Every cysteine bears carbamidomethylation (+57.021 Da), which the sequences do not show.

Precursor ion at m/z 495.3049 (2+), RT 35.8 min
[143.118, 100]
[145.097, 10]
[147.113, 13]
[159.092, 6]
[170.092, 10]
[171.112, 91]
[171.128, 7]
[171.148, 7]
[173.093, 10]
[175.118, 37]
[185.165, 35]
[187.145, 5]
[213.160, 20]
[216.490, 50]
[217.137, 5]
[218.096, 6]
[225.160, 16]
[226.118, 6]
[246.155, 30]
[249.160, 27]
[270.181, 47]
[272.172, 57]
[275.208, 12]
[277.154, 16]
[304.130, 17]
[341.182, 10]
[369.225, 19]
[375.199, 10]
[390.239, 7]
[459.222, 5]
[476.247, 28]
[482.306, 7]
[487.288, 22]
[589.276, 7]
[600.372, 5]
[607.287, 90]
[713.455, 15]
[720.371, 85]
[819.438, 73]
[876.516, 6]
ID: IYLLPDKK [fairly high, 90%]
PTMs: none
Molecular formula: C48H80N10O12
Theoretical neutral mass: 988.5957 Da
Precursor error: -0.5 ppm
Backbone bonds with an ion: 7 of 7
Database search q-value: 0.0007
Source protein: Synaptotagmin-7 (SYT7, F1N4J4)
Organism: Bos taurus
Measured neutral mass: 988.595 Da
Order taken from the database: none
Ion assignments: y1 = 147.113 | a2 = 249.160 | y2 = 275.208 | b2 = 277.154 | b3 = 390.239 | y4 = 487.288 | b5 = 600.372 | y6 = 713.455 | y7 = 876.516

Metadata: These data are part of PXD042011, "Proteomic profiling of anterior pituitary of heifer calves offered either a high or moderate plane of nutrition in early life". The biological material was derived from Bos taurus. Conditions of this sample: material: anterior pituitary; time: 21 weeks of age. The proteins were cleaved with trypsin. Spectra were acquired by HCD fragmentation; the instrument was Q Exactive HF.